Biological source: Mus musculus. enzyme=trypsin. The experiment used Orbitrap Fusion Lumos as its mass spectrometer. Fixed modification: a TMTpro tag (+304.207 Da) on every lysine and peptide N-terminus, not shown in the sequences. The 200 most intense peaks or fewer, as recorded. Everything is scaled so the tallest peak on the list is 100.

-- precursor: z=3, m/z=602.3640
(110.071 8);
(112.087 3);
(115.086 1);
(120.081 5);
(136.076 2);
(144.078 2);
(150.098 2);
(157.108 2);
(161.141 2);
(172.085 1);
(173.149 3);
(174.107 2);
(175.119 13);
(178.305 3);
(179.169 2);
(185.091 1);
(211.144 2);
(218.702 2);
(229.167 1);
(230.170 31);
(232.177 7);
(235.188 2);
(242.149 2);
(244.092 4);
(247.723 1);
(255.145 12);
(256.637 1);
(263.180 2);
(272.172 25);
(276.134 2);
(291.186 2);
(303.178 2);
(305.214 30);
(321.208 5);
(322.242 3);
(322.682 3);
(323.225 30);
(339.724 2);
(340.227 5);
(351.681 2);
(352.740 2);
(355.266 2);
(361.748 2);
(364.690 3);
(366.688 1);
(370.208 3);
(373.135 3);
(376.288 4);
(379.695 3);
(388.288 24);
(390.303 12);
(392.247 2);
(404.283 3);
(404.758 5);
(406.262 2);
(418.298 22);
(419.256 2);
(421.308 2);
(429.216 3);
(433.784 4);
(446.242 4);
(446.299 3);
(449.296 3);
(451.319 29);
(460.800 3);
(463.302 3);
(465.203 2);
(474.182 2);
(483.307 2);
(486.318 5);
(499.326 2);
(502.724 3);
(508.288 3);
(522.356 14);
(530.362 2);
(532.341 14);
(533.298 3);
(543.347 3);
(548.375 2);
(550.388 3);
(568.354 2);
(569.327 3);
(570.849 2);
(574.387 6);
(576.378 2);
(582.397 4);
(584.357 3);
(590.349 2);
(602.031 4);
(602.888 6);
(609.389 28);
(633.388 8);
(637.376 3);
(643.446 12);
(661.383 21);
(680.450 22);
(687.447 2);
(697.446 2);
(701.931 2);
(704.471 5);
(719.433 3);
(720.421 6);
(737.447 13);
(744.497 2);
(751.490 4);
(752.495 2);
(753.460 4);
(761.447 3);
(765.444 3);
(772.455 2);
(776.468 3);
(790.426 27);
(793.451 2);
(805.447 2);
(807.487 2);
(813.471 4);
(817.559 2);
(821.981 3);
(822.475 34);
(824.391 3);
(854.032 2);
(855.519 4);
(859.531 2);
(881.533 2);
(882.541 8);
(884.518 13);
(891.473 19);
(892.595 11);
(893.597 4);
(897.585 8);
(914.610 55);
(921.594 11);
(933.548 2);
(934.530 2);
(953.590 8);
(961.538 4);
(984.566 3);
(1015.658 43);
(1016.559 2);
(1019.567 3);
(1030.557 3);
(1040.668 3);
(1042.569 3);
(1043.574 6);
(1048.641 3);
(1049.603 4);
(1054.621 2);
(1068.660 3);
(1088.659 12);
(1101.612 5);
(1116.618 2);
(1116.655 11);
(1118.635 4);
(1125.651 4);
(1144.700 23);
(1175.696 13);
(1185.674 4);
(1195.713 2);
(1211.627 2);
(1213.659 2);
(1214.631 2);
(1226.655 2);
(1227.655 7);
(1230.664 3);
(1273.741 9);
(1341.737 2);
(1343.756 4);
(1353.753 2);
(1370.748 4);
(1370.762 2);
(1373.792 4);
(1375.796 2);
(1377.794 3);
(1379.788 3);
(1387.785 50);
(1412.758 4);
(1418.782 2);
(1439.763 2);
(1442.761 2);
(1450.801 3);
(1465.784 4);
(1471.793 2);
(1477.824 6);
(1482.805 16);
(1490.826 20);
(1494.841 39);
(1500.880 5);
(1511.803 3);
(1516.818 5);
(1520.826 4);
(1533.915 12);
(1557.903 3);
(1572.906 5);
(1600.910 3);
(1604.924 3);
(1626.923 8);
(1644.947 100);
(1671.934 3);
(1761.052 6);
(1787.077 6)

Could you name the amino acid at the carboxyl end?
R = arginine.

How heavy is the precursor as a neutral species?
Using (m/z − 1.00728) × 3, the mass is 1804.070 Da.

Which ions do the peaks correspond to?
914.610 → y5
1387.785 → y9
1015.658 → y6
305.214 → cleaved tag
790.426 → b4
272.172 → y2
1144.700 → y7
418.298 → b1
661.383 → b3
891.473 → b5
532.341 → b2
175.119 → y1
255.145 → y2-NH3
1533.915 → b8
390.303 → a1
643.446 → internal PLK
1273.741 → y8
897.585 → y5-NH3
633.388 → a3
1101.612 → b7
704.471 → y3
1370.748 → y9-NH3
449.296 → y5-NH3^2+
637.376 → y8^2+
373.135 → internal NEE
112.087 → imm R-NH3
687.447 → y3-NH3
499.326 → y6-H2O^2+
352.740 → y3^2+
157.108 → y1-H2O
744.497 → internal TPLK
817.559 → y4
474.182 → internal NEET

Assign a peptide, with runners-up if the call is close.
#1 INEETPLKPR	0.99

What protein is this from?
Neutral alpha-glucosidase C (Ganc, Q8BVW0), residues 86 to 95.

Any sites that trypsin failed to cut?
No, none.

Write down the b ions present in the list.
b1, b2, b3, b4, b5, b7 and b8.

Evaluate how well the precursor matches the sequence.
Taking 602.3641 as the calculated m/z, the error equals -0.1 ppm.